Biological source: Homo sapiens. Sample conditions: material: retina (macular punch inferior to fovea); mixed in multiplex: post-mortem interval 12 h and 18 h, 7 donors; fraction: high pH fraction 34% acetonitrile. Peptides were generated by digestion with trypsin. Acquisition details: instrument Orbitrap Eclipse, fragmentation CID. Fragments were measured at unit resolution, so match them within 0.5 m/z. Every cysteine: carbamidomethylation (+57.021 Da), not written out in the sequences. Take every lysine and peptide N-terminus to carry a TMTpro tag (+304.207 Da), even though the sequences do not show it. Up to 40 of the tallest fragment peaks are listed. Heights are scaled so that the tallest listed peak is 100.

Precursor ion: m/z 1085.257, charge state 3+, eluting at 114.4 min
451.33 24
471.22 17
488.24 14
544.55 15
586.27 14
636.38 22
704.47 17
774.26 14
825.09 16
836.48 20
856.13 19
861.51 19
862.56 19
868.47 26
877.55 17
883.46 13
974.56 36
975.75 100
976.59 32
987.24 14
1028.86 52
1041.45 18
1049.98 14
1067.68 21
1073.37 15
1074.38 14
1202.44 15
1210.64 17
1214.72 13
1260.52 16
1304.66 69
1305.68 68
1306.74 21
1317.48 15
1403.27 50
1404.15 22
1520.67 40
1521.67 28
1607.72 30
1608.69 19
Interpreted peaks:
471.22  y4
544.55  b8 2+
586.27  y5
774.26  y7
856.13  b14 2+
861.51  b6
974.56  b7
975.75  y18 2+
1073.37  y10
1202.44  y11
1304.66  b10
1305.68  b10 M+1
1317.48  y12
What it could be: {"LSTAIALIGCPPLVLLDEPTTGMDPQAR": "90%"}
Mods: only the fixed ones; Intensity explained: 41%; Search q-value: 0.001; Observed mass: 3252.749 Da; Residues the ladder does not order: L1-A6, G9-C10, P11-V14, P19-T21, G22-M23, P25-R28